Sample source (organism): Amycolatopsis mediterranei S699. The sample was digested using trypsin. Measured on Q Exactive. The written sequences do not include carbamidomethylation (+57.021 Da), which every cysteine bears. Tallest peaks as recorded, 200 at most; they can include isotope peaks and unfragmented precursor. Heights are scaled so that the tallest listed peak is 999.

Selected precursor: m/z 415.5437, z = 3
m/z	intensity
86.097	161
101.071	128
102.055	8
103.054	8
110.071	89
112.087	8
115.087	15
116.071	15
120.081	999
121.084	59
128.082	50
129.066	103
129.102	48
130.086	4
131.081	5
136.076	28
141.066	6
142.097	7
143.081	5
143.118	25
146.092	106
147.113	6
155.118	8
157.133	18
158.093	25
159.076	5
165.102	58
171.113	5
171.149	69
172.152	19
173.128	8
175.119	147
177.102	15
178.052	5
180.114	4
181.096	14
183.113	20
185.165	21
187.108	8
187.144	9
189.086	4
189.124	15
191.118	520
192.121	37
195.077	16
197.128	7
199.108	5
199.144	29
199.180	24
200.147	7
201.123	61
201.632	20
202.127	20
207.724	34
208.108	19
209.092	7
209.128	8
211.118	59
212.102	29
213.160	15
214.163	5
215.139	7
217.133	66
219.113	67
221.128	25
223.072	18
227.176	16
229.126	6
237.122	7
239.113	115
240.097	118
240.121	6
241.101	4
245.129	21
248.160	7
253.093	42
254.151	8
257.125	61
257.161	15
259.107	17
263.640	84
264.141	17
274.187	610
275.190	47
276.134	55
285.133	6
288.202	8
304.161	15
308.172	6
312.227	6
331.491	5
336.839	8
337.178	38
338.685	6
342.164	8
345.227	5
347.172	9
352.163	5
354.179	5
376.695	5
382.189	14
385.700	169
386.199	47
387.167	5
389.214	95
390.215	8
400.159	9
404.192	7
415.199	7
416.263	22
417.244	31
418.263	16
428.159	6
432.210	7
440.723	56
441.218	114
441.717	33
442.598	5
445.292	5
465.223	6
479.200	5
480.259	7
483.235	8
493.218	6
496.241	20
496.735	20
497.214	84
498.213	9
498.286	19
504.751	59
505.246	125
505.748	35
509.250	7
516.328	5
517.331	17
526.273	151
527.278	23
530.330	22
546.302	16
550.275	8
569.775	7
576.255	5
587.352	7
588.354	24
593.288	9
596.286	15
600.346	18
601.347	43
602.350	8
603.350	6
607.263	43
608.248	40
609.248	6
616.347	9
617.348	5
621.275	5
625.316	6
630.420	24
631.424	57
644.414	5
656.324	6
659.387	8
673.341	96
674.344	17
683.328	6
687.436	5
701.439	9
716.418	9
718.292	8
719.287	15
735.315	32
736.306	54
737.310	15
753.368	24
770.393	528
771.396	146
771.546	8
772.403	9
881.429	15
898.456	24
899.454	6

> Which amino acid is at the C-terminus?
Residue: arginine (R).

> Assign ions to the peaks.
101.071 [immonium Q]; 110.071 [immonium H]; 112.087 [immonium R-NH3]; 120.081 [immonium F]; 121.084 [immonium F+i]; 158.093 [y(1)-NH3]; 175.119 [y(1)]; 191.118 [a(2)]; 192.121 [a(2)+i]; 217.133 [int. PF-CO]; 219.113 [b(2)]; 245.129 [int. PF]; 253.093 [int. HD]; 257.125 [int. QQ]; 257.161 [y(2)-NH3]; 263.640 [y(4)^2]; 264.141 [y(4)^2+i]; 274.187 [y(2)]; 275.190 [y(2)+i]; 276.134 [int. FQ]; 285.133 [int. FH]; 347.172 [b(3)]; 352.163 [int. HDV]; 354.179 [int. QQP]; 376.695 [y(6)-H2O^2]; 382.189 [int. PFH]; 385.700 [y(6)^2]; 386.199 [y(6)^2+i]; 389.214 [y(3)]; 390.215 [y(3)+i]; 400.159 [int. FHD]; 404.192 [int. FQQ]; 440.723 [y(7)-H2O^2]; 441.218 [y(7)-NH3^2]; 441.717 [y(7)-NH3^2+i]; 497.214 [int. PFHD]; 498.213 [int. PFHD+i]; 504.751 [y(8)-H2O^2]; 505.246 [y(8)-NH3^2]; 505.748 [y(8)-NH3^2+i]; 509.250 [y(4)-NH3]; 526.273 [y(4)]; 527.278 [y(4)+i]; 596.286 [int. PFHDV]; 673.341 [y(5)]; 674.344 [y(5)+i]; 753.368 [y(6)-NH3]; 770.393 [y(6)]; 771.396 [y(6)+i]; 772.403 [y(6)+2i]; 881.429 [y(7)-NH3]; 898.456 [y(7)]; 899.454 [y(7)+i]

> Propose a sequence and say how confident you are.
AFQQPFHDVR
Chance of being right: 99%
Likely co-fragmented peptide: VVLVVATK (2+), giving 147.113 [y(1)]; 199.144 [b(2)]; 248.160 [y(2)]; 312.227 [b(3)]; 418.263 [y(4)]; 517.331 [y(5)]; 630.420 [y(6)]